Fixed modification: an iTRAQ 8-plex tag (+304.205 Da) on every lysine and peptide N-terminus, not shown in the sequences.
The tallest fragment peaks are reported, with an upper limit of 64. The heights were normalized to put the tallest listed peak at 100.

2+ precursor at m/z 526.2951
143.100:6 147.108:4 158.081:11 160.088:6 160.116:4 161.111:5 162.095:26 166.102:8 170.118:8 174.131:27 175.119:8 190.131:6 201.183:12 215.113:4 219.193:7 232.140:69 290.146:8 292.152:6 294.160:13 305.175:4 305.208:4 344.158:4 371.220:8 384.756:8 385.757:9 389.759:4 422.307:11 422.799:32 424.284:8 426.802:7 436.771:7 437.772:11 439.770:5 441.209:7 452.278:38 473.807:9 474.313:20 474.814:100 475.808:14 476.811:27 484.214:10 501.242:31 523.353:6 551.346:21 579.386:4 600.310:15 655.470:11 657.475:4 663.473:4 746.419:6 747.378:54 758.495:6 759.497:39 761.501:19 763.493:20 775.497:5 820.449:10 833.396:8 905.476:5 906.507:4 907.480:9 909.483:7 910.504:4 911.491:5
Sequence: FVPGN(deam)GR, fairly high
Molecular formula: C40[13C]7H74N13[15N]O13 | Monoisotopic mass: 1050.5765 Da | Share of listed intensity explained: 25% | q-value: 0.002 | Protein match: CD5 molecule like (CD5L, A6QNW7) | Measured neutral mass: 1050.576 Da
Marked peaks:
y1 +R 175.119
y2 +G 232.140
y5 +PGN(deam) 501.242
y6 +V 600.310
b1 +F 452.278
b2 +V 551.346
b5 +PGN(deam) 820.449
y2-NH3 215.113
y5-NH3 484.214
a1 424.284
a2 523.353

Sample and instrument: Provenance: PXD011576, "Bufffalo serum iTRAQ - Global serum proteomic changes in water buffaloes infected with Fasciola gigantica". Taxon: Bos taurus. Sample conditions: material: serum; extract: abundant protein depletion (ProteoMiner), tryptic peptides. The digesting enzyme was trypsin. Instrument = LTQ Orbitrap; fragmentation = HCD.